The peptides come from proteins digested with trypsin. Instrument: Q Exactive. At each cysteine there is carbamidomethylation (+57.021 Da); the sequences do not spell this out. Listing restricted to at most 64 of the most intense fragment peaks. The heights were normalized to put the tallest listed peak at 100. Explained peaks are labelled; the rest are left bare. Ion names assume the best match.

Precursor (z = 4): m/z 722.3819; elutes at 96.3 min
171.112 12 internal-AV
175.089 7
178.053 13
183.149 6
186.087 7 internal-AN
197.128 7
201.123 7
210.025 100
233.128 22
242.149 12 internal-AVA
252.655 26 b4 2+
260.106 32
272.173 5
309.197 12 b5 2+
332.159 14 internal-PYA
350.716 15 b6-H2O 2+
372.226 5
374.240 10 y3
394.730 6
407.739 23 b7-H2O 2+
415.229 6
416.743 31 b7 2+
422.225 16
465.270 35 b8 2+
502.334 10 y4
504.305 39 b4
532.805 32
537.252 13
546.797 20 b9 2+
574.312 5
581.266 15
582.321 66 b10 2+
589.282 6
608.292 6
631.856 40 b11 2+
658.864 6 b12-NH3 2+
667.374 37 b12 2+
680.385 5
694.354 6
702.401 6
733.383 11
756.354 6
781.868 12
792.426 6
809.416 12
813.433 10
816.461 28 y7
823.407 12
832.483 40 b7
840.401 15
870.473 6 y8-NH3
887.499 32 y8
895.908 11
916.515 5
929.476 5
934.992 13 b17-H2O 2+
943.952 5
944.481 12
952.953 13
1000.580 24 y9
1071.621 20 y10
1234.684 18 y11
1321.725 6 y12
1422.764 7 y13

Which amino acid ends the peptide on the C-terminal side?
The residue is lysine (K).

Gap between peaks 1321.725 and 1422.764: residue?
Peak-to-peak difference 101.039; matches threonine (T), residue mass 101.048.

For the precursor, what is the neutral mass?
(m/z − 1.00728) × 4 = 2885.498 Da.

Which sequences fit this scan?
RLPHLTNPYAVAMTSYALANAEKLNK
Probability correct: 90%

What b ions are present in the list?
b4, b5, b7, b8, b9, b10, b11 and b12.

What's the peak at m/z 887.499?
m/z: 887.499 | Ion: y8 | Description: the last 8 residues (ANAEKLNK), charge 1+

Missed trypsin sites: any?
The missed-cleavage count is 2, with no cut after R1 and K23.

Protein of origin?
Complement C3 (LOC106595495, A0A1S3QRL5), residues 1180 to 1205; number of other genes with the same peptide: 3.